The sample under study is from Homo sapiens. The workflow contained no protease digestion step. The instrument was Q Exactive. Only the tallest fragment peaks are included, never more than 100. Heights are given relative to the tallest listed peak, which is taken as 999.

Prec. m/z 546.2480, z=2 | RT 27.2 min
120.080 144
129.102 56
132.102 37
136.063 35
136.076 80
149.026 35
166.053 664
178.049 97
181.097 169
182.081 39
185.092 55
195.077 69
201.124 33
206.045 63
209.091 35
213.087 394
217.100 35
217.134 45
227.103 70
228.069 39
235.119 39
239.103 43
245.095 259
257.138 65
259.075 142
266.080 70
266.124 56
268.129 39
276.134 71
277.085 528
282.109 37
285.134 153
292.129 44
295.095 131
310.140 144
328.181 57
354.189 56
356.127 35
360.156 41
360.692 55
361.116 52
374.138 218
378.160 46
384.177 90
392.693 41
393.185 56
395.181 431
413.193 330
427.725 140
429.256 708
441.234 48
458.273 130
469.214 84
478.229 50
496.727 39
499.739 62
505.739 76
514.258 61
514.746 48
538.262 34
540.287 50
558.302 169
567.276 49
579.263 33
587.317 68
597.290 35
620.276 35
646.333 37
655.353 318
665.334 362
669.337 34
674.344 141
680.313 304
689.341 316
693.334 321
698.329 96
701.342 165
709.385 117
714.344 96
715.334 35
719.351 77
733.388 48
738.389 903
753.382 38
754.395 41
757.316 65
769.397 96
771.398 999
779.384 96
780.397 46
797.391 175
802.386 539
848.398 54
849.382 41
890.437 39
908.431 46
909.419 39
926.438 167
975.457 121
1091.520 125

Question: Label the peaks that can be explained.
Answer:
  166.053 y1 +M[Oxidation]
  295.095 y2 +E
  285.134 b2 +HF
  413.193 b3 +Q
  698.329 b6 +PST
  797.391 b7 +V
  926.438 b8 +E
  277.085 y2-H2O
  395.181 b3-H2O
  579.263 b5-H2O
  680.313 b6-H2O
  779.384 b7-H2O
  908.431 b8-H2O
  909.419 b8-NH3
  257.138 a2
  769.397 a7
  120.080 imm. F

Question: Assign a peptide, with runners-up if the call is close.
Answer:
* HFQPSTVEM[Oxidation]	confident, 99%